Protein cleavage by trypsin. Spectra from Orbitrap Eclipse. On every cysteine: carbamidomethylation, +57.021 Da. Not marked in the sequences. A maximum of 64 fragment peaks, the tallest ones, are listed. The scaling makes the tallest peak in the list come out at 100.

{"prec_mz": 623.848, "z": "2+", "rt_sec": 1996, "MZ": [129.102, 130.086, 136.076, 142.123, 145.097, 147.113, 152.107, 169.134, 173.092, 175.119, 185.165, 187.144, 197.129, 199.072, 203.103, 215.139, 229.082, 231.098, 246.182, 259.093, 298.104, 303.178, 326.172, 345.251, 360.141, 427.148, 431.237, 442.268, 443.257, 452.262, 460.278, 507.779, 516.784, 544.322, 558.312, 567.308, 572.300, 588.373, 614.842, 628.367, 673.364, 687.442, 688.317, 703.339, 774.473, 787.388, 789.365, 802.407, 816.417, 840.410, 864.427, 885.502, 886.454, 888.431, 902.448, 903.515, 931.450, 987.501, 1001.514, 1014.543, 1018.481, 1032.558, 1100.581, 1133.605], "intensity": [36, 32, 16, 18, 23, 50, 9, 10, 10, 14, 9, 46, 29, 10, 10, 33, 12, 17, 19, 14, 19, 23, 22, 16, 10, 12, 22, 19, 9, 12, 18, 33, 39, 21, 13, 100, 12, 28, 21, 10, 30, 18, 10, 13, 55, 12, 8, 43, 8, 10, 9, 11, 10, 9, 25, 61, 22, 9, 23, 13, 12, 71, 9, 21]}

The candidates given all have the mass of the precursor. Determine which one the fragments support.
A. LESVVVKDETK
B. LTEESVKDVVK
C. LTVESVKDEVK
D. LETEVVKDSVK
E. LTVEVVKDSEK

Chosen: B (LTEESVKDVVK).

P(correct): 99%
Peak annotations: 147.113 -> y1 | 246.182 -> y2 | 345.251 -> y3 | 460.278 -> y4 | 588.373 -> y5 | 687.442 -> y6 | 774.473 -> y7 | 903.515 -> y8 | 452.262 -> y8++ | 1032.558 -> y9 | 516.784 -> y9++ | 1133.605 -> y10 | 567.308 -> y10++ | 215.139 -> b2 | 902.448 -> b8 | 1001.514 -> b9 | 1100.581 -> b10 | 129.102 -> y1-H2O | 130.086 -> y1-NH3 | 442.268 -> y4-H2O | 885.502 -> y8-H2O | 1014.543 -> y9-H2O | 507.779 -> y9-H2O++ | 197.129 -> b2-H2O | 326.172 -> b3-H2O | 187.144 -> a2 | 614.842 -> precursor-H2O++ | 203.103 -> internal-TE-CO | 231.098 -> internal-TE | 259.093 -> internal-EE | 360.141 -> internal-TEE